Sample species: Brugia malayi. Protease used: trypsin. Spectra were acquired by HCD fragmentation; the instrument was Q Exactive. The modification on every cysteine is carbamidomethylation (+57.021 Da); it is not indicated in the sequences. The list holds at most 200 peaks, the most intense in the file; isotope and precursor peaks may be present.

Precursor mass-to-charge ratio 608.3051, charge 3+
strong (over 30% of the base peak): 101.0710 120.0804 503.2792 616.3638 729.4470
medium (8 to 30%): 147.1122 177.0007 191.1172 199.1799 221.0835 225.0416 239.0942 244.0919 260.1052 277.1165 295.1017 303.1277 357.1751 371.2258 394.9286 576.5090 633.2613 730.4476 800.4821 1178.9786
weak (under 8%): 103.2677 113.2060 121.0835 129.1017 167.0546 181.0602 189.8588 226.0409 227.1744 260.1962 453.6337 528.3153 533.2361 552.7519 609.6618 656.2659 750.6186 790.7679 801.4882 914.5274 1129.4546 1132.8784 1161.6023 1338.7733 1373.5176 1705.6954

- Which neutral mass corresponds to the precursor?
  (m/z − 1.00728) × 3 = 1821.893 Da.

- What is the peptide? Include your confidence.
  SSQMQAFENALLDQIK (prob. 0.99)

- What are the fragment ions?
  101.07 -> imm(Q), 120.08 -> imm(F), 121.08 -> imm(F) 13C, 129.10 -> y_1-H2O, 147.11 -> y_1, 199.18 -> int(LL-CO), 227.17 -> int(LL), 244.09 -> int(EN), 260.11 -> int(QM), 260.20 -> y_2, 277.12 -> int(FE), 303.13 -> b_3, 357.18 -> int(LDQ), 371.23 -> y_3-NH3, 503.28 -> y_4, 616.36 -> y_5, 633.26 -> b_6, 729.45 -> y_6, 730.45 -> y_6 13C, 800.48 -> y_7, 801.49 -> y_7 13C, 914.53 -> y_8